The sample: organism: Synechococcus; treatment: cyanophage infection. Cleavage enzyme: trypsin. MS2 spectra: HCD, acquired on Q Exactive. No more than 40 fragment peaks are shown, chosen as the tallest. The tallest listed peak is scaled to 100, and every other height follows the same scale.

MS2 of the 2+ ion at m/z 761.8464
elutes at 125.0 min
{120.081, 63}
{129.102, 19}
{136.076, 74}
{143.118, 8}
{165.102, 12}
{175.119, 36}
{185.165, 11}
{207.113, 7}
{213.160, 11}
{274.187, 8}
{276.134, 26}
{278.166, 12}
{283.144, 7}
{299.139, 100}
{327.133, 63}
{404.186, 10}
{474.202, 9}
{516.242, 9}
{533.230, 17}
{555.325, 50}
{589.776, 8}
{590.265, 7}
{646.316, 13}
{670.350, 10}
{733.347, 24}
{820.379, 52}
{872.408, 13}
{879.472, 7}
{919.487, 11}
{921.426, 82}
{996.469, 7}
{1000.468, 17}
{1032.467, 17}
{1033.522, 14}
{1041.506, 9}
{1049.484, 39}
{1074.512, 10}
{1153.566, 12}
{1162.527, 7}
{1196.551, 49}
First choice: YYFQTSSIENDR
Estimated confidence: 99%
Runners-up: none close
Elemental formula: C67H95N17O24
Monoisotopic mass: 1521.6736 Da
Precursor error: +3.1 ppm
Explained intensity: 73%
Bond coverage: 9 of 11
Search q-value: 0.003
Measured neutral mass: 1521.678 Da
Residues whose order the peaks leave open: N10-D11
Ion assignments: y1 at 175.12 | y3 at 404.19 | y4 at 533.23 | y5 at 646.32 | y6 at 733.35 | y7 at 820.38 | y8 at 921.43 | y9 at 1049.48 | y10 at 1196.55 | b2 at 327.13 | b3 at 474.20 | y9-NH3 at 1032.47 | y9-H2O 2+ at 516.24 | y10-H2O 2+ at 589.78 | y10-NH3 2+ at 590.27 | a2 at 299.14 | int(FQ) at 276.13 | immonium F at 120.08 | immonium Y at 136.08